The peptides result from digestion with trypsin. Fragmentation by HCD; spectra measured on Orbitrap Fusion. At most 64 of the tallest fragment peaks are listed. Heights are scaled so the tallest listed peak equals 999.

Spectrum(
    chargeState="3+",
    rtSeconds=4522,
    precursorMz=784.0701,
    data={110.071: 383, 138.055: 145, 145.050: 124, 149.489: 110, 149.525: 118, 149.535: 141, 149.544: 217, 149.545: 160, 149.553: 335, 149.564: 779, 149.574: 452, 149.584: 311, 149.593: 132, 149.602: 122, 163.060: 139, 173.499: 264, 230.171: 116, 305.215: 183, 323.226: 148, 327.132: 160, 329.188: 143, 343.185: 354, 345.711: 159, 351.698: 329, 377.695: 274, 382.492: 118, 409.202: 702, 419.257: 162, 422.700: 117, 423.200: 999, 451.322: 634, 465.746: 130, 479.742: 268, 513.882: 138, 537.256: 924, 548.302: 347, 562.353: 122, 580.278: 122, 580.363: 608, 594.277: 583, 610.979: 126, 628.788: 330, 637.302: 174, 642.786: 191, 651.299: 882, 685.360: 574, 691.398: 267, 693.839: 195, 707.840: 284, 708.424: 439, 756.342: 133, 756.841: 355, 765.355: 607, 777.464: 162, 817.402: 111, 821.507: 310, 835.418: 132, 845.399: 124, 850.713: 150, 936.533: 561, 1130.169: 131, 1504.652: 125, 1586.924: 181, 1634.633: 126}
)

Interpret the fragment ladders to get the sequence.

The precursor ion at m/z 784.0701 carries charge 3+, so its neutral mass is 2349.188 Da.

y series | from C-terminus | start H2O + H+ (19.018):
y1 451.322: +432.304 = K(+304.21)
y2 580.363: +129.041 = E
y3 708.424: +128.061 = Q
y4 821.507: +113.083 = L/I
y5 936.533: +115.026 = D
MH+ minus the last y ion: 1413.66 = a stretch that the mass alone does not identify

b series, reading in from the N-terminus, initial value a proton (1.007):
b1 419.257: +418.250 = N with the terminal +304.21
b2 548.302: +129.045 = E
b3 685.360: +137.058 = H
b4 845.399: +160.039 = C(+57.02)

Across the two ladders, b 845.399 to the complement of y 936.533: 569.27 = a stretch that the mass alone does not identify

These steps get as far as [TMTpro]-NEHC[Carbamidomethyl][gap 569.27]DLQEK[TMTpro], leaving the gaps open. Read L as L or I.

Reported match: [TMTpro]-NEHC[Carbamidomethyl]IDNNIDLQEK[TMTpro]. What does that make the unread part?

IDNNI weighs 569.281, for the gap of 569.27.
The whole peptide comes to 2349.188 Da, against 2349.188 measured.

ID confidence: 99%
Peak annotations:
451.322 y1
580.363 y2
708.424 y3
821.507 y4
936.533 y5
419.257 b1
548.302 b2
685.360 b3
343.185 b3^2
845.399 b4
423.200 b4^2
479.742 b5^2
537.256 b6^2
594.277 b7^2
651.299 b8^2
707.840 b9^2
765.355 b10^2
562.353 y2-18
691.398 y3-17
345.711 y3-18^2
642.786 b8-17^2
756.342 b10-18^2
756.841 b10-17^2
817.402 a4
110.071 imm. H
305.215 whole tag